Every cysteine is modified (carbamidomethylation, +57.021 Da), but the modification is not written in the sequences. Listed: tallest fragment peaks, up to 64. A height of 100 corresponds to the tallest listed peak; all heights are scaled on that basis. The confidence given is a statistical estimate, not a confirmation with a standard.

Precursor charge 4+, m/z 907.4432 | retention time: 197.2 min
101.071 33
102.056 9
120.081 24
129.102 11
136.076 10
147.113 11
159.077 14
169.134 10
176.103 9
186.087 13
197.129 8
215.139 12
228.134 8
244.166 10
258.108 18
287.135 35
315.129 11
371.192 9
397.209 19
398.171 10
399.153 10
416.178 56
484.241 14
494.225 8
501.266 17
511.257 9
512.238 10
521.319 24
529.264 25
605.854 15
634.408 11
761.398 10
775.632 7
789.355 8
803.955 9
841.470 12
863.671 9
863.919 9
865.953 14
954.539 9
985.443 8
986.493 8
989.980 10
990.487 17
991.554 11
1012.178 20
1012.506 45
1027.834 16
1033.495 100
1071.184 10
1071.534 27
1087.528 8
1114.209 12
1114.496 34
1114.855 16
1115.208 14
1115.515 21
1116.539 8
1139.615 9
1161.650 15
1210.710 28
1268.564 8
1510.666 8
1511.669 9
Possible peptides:
1. TGQEIPVNVRFCLEGM[+15.9949]EESGSEGLDELIFARK (90%)
PTMs: oxidation on M16; Molecular formula: C155H248N42O54S2; Cleavages seen: 10 of 31; From protein: Cytosolic non-specific dipeptidase (CNDP2, Q96KP4); Position in protein: 150-181; Taxon: Homo sapiens
Peak identities: 101.071: immonium Q, 102.056: immonium E, 120.081: immonium F, 129.102: y1-18, 147.113: y1, 159.077: b2, 287.135: b3, 315.129: int GQE, 371.192: int QEI, 398.171: b4-18, 399.153: b4-17, 416.178: b4, 501.266: a5, 511.257: b5-18, 512.238: b5-17, 521.319: y4, 529.264: b5, 634.408: y5, 761.398: y14^2+, 991.554: y8, 1033.495: y27^3+, 1071.184: y28^3+, 1114.209: y29^3+, 1161.650: y10

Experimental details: organism=Homo sapiens. Sample details: method: Q Exactive, LC-MS/MS. Protein digestion was performed with trypsin. Fragmentation used: HCD.